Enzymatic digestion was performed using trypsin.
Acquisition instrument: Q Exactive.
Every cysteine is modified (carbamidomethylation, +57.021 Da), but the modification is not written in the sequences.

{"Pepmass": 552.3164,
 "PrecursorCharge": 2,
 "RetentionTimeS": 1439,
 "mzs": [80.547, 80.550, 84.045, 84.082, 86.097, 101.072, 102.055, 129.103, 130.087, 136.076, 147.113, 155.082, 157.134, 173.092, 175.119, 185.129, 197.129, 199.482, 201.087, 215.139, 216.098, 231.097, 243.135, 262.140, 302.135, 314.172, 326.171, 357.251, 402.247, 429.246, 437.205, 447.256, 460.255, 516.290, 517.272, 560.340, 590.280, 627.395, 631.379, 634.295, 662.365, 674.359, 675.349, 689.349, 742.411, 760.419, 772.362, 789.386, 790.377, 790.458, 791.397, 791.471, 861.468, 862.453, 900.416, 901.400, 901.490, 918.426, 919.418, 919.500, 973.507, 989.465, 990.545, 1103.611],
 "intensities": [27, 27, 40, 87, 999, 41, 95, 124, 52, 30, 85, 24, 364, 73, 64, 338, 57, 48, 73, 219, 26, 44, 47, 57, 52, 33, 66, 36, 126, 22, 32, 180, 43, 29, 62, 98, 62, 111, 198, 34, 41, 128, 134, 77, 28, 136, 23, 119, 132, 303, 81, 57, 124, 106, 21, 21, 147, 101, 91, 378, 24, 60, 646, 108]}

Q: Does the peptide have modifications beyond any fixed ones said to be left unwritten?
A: No modification to report.

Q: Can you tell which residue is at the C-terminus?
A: K, that is, lysine.

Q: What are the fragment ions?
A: 147.11 is y1 | 357.25 is y3 | 627.40 is y5 | 790.46 is y6 | 919.50 is y7 | 460.26 is y7^2+ | 990.55 is y8 | 185.13 is b2 | 314.17 is b3 | 129.10 is y1-18 | 130.09 is y1-17 | 901.49 is y7-18 | 973.51 is y8-17 | 157.13 is a2 | 173.09 is int. AE-28 | 201.09 is int. AE | 84.05 is immonium E-18 | 84.08 is immonium K-17 | 86.10 is immonium L/I | 102.06 is immonium E | 136.08 is immonium Y

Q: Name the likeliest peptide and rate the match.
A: IAEYNRPLK
Est. probability: 0.99
Could also be: none found

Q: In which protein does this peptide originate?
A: Chaperone protein HtpG (htpG, A0AAE6M825, Treponema phagedenis), residues 387 to 395 (other genes whose proteins hold it: 1).

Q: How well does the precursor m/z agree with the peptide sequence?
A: The computed m/z is 552.3140; the error is therefore +4.3 ppm.

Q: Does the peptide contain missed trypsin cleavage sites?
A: Zero missed sites.